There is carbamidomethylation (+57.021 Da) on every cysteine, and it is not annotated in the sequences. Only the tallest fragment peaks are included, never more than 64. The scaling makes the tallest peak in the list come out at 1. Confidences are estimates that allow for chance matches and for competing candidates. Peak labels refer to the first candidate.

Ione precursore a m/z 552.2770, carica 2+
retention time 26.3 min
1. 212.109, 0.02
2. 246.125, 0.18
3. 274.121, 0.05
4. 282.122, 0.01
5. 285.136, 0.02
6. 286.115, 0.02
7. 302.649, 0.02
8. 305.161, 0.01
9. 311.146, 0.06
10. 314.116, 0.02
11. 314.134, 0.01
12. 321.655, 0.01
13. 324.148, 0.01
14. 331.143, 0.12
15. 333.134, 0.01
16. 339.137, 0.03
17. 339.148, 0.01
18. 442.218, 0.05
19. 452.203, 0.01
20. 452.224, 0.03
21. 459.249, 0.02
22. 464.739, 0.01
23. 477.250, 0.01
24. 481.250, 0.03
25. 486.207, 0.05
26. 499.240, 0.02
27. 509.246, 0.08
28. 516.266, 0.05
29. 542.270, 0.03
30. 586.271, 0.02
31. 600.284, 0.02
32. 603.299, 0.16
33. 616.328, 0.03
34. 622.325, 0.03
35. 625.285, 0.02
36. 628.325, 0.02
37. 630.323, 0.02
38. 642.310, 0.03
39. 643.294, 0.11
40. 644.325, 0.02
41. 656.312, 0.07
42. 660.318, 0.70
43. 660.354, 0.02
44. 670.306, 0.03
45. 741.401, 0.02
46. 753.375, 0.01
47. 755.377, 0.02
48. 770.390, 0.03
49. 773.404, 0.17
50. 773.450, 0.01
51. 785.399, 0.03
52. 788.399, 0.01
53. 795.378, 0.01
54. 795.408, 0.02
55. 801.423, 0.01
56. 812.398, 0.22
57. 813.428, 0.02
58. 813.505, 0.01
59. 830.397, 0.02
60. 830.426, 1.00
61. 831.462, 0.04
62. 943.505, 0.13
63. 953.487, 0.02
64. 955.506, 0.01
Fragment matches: 246.125 a2, 274.121 b2, 285.136 internal-HF, 305.161 y2-NH3, 321.655 y6-H2O(2+), 331.143 b3, 339.137 internal-GSGH, 442.218 y3-NH3, 459.249 y3, 499.240 y4-NH3, 516.266 y4, 586.271 y5-NH3, 603.299 y5, 642.310 y6-H2O, 643.294 y6-NH3, 660.318 y6, 773.404 y7, 830.426 y8, 943.505 y9
Plausible peptides:
#1 CLGLGSGHFR (99%)
Modifications: only the fixed ones
Molecular formula: C47H74N16O13S
Calculated monoisotopic mass: 1102.5342 Da
Error: +4.8 ppm
Intensity explained: 70%
Bond coverage: 7 of 9
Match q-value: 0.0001
Residues the ladder does not order: H8-R10

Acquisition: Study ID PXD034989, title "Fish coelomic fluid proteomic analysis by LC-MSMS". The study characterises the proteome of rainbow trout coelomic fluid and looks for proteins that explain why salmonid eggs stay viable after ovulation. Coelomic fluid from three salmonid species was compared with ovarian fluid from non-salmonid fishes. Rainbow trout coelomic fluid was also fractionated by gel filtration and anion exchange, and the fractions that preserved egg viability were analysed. Proteins were cut into peptides with trypsin. The peptides were measured on timsTOF Pro.